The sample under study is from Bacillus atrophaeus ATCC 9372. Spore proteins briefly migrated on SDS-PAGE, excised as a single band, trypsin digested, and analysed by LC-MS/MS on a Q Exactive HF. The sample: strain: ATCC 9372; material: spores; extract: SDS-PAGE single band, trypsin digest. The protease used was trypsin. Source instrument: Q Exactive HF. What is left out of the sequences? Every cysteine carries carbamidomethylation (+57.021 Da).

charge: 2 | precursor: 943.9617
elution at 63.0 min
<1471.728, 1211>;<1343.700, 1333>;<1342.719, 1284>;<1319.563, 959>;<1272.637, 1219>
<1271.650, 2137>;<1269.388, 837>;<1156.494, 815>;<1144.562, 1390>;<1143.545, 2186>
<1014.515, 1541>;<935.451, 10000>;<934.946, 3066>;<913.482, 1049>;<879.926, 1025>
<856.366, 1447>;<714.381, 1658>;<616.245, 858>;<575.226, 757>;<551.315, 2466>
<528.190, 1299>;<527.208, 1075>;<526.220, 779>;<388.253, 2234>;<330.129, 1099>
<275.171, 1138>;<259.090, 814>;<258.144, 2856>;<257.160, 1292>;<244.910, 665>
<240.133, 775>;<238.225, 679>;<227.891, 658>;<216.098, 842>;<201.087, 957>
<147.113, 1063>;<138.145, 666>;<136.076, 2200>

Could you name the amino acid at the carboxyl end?
K (lysine).

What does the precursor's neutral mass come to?
1885.909 Da [(m/z − 1.00728) × 2].

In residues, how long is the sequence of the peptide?
Length: 16 residues.

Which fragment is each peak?
y1+: 147.113
y2+: 275.171
y3+: 388.253
y4+: 551.315
y5+: 714.381
y7+: 913.482
y8+: 1014.515
y9+: 1143.545
y10+: 1271.650
y11+: 1342.719
y12+: 1471.728
y15++: 879.926
b2+: 216.098
b6+: 616.245
y2-H2O+: 257.160
y2-NH3+: 258.144
b5-H2O+: 527.208
b5-NH3+: 528.190
b8-NH3+: 856.366
b11-NH3+: 1156.494
b12-NH3+: 1319.563
precursor-H2O++: 934.946
precursor-NH3++: 935.451
internal AE: 201.087
internal EE: 259.090
internal AEE: 330.129
imm. Y: 136.076

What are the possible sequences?
QSAEEAKETAQYYLQK
ID confidence: almost certain, 99%

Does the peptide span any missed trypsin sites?
The chain stayed uncut after K7, which makes 1.

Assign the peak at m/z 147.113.
m/z 147.113 is assigned as y1+, that is, the last residue (K), charge 1+.

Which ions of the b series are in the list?
b2 and b6.

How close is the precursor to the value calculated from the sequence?
A theoretical m/z of 943.9602 puts the error at +1.6 ppm.